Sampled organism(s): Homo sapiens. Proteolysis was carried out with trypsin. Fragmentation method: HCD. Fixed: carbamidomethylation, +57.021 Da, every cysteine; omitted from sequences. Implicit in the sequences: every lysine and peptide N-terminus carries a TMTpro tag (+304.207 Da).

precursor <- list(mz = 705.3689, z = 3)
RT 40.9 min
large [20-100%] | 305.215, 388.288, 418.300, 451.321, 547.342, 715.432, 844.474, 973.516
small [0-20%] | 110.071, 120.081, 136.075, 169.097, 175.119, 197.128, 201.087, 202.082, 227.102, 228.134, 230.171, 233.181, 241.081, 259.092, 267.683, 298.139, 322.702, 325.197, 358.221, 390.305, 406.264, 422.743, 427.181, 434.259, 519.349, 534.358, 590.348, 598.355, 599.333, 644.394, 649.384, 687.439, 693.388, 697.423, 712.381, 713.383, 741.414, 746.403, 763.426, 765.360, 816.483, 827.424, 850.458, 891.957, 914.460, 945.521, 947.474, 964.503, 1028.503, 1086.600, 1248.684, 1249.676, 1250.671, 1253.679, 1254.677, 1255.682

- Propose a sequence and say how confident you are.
  IEPAEELNSNDM(+15.99)K (prob. 0.99)

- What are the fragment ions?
  b2 547.34
b6 973.52
b4 715.43
y1 451.32
b5 844.47
b1 418.30
tag ion 305.22
y2-64 534.36
y3 713.38
y2 598.36
int. EPA 298.14
y3-64 649.38
y5-64 850.46
int. EE 259.09
a1 390.31
int. NS 202.08
int. EP 227.10
a6 945.52
int. EPAE 427.18
b7 1086.60
y6-64 964.50
a4 687.44
y4-64 763.43
int. EE-18 241.08
y4 827.42
y5 914.46
a5 816.48
a2 519.35
int. PA 169.10
int. LN 228.13
b4-18 697.42
b3 644.39
int. AE 201.09
y6 1028.50

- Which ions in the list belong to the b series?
  b1, b2, b3, b4, b5, b6 and b7.

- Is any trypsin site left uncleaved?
  Missed sites: 0.

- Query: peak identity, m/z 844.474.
  m/z 844.474 is identified as b5, representing the first 5 residues (IEPAE), charge 1+.